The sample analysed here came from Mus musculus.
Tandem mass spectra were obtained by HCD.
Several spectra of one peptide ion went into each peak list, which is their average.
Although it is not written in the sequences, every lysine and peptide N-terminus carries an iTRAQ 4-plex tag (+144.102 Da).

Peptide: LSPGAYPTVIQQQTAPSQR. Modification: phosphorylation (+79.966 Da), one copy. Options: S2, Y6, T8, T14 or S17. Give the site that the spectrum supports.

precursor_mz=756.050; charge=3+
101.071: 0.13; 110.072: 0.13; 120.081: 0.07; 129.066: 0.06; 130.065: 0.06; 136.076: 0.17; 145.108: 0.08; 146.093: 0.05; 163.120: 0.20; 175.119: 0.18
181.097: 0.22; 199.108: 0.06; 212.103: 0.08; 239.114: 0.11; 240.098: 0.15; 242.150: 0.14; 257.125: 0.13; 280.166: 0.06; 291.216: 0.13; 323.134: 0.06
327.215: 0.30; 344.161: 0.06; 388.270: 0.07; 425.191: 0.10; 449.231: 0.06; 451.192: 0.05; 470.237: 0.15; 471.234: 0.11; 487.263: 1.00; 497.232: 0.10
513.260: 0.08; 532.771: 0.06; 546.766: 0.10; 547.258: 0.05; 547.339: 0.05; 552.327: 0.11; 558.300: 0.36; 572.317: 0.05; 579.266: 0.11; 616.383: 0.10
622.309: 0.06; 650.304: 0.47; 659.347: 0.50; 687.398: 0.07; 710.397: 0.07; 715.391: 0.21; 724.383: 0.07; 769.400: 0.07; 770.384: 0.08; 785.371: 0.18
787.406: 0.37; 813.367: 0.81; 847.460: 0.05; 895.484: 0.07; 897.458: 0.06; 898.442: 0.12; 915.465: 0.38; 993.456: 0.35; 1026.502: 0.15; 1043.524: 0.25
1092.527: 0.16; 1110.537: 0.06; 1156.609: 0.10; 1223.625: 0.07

The modification lies on S2, hence LS(ph)PGAYPTVIQQQTAPSQR. Placement on S2 fits b2 at 425.191, b4 at 579.266 and b5 at 650.304; placement on Y6 does not. A fit to b4 at 579.266, b5 at 650.304 and b6 at 813.367 is obtained with S2 and not with T8. It is S2, and not T14, that fits b5 at 650.304, y6 at 659.347 and b6 at 813.367.

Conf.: high
Peak assignments:
| m/z | ion |
|---|---|
| 175.119 | y1 |
| 487.263 | y4 |
| 558.300 | y5 |
| 659.347 | y6 |
| 787.406 | y7 |
| 915.465 | y8 |
| 1043.524 | y9 |
| 1156.609 | y10 |
| 425.191 | b2 |
| 579.266 | b4 |
| 650.304 | b5 |
| 813.367 | b6 |
| 1110.537 | b9 |
| 1223.625 | b10 |
| 470.237 | y4-NH3 |
| 769.400 | y7-H2O |
| 770.384 | y7-NH3 |
| 897.458 | y8-H2O |
| 898.442 | y8-NH3 |
| 449.231 | y8-H2O++ |
| 1026.502 | y9-NH3 |
| 513.260 | y9-H2O++ |
| 327.215 | b2-H3PO4 |
| 552.327 | b5-H3PO4 |
| 715.391 | b6-H3PO4 |
| 993.456 | b8-H2O |
| 1092.527 | b9-H2O |
| 622.309 | a5 |
| 785.371 | a6 |
| 129.066 | int. GA |
| 181.097 | int. PT-H2O |
| 199.108 | int. PT |
| 242.150 | int. IQ |
| 257.125 | int. QQ |
| 101.071 | imm Q |
| 136.076 | imm Y |
| 145.108 | cleaved tag |